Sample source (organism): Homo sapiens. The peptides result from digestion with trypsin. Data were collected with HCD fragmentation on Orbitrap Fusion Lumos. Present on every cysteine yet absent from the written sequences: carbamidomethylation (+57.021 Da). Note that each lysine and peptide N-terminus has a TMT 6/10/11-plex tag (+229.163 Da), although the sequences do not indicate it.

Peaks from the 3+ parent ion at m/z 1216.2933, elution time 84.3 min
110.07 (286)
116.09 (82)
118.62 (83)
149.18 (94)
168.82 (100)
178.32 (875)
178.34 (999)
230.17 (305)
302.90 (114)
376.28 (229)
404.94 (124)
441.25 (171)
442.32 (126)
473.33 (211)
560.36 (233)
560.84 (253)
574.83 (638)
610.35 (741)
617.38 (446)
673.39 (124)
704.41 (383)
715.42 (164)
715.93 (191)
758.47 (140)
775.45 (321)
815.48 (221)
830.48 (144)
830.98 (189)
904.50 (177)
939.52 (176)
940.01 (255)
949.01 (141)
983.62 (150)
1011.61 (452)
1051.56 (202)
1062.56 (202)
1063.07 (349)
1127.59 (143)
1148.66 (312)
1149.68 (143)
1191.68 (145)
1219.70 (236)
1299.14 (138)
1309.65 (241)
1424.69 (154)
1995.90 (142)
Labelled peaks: immonium H = 110.07; tag ion = 230.17; y1 = 376.28; b2 = 442.32; y3 = 560.36; b9++ = 574.83; b10++ = 610.35; y4 = 617.38; y5 = 704.41; b12++ = 715.42; b5 = 758.47; y6 = 775.45; b6 = 815.48; b14-H2O++ = 830.48; b14-NH3++ = 830.98; y7 = 904.50; b16-H2O++ = 939.52; b16-NH3++ = 940.01; b8 = 1011.61; y8 = 1051.56; b18++ = 1062.56; b18++ 13C = 1063.07; b9 = 1148.66; b10 = 1219.70; y11 = 1309.65; y12 = 1424.69
Suggested sequence: LVSQTGPVHAPIFTMSVEVDGNSFEASGPSK (secure, 99%)
Formula: C156[13C]8H258N38[15N]2O51S; Intensity explained: 62%; Cleavages seen: 17 of 30; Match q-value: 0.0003; Source protein: Interleukin enhancer-binding factor 3 (ILF3, Q12906); Location: 420-450; Organism: Homo sapiens